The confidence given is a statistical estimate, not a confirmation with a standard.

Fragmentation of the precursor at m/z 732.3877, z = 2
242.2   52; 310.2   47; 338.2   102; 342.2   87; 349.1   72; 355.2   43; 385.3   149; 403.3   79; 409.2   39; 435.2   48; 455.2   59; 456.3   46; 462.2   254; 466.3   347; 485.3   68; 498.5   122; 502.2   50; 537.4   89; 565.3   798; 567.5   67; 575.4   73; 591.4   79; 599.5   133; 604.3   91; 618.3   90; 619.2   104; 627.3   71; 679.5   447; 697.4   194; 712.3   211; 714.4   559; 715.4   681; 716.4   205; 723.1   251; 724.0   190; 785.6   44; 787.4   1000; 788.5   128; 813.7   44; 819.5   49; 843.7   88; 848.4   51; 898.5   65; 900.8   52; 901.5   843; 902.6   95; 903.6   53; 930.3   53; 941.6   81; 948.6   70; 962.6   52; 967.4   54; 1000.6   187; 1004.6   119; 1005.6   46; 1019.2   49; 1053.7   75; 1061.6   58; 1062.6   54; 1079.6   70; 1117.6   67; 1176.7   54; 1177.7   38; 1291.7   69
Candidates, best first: {"TWDYWLTLPIR": "fairly confident, 90%"}
Chemical formula: C72H102N16O17
Monoisotopic mass: 1462.7609 Da
Mass error: -0.0 ppm
Matched intensity: 9%
Bond coverage: 6 of 10
Species: Saccharomyces cerevisiae
Precursor neutral mass: 1462.761 Da
Residues the ladder does not order: T1-D3, P9-R11
Assignments:
y3: 385.3
b3: 403.3
y4: 498.5
y5: 599.5
y6: 712.3
y7: 898.5
b7-H2O: 948.6
b8: 1079.6

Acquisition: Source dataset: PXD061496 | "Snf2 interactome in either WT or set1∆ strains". The material is from Saccharomyces cerevisiae. The study asks whether the histone H3K4 methyltransferase complex SET1C/COMPASS interacts with and methylates the SWI/SNF remodeler subunit Snf2 in vivo. GFP-tagged Snf2 was affinity-purified with GFP nanobodies from wild-type and set1 deletion yeast strains (three biological replicates each, plus untagged controls), and co-purifying proteins and modifications were identified by LC-MS/MS. Conditions of this sample: material: Snf2-GFP affinity purification; extract: GFP nanobody pull-down, in-gel trypsin digest. Cleaved with trypsin. The instrument used was Orbitrap Fusion. Fragment m/z values are accurate only to about 0.5.